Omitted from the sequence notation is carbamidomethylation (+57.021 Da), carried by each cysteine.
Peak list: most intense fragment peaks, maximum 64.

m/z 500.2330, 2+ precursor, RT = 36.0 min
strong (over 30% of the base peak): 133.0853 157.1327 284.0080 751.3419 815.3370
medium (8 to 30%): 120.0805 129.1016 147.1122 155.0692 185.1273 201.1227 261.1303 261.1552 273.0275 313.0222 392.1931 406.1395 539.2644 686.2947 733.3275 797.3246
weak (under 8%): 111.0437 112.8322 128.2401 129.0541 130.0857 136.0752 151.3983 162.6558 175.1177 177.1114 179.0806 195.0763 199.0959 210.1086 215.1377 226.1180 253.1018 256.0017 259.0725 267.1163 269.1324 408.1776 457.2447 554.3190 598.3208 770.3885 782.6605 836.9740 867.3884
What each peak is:
immonium F: 120.08
y1-H2O: 129.10
y1-NH3: 130.09
y1: 147.11
a2: 157.13
b2: 185.13
y2: 261.16
y3: 392.19
y6^2: 408.18
y4: 539.26
y5: 686.29
y6-CH4SO: 751.34
y6-H2O: 797.32
y6: 815.34
Peptide candidates:
- AIEM[+15.9949]FMNK [almost certain]
Cleavages seen: 6 of 7 | Precursor neutral mass: 998.451 Da

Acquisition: Sample organism: Homo sapiens. Digestion: trypsin. Fragmentation: HCD.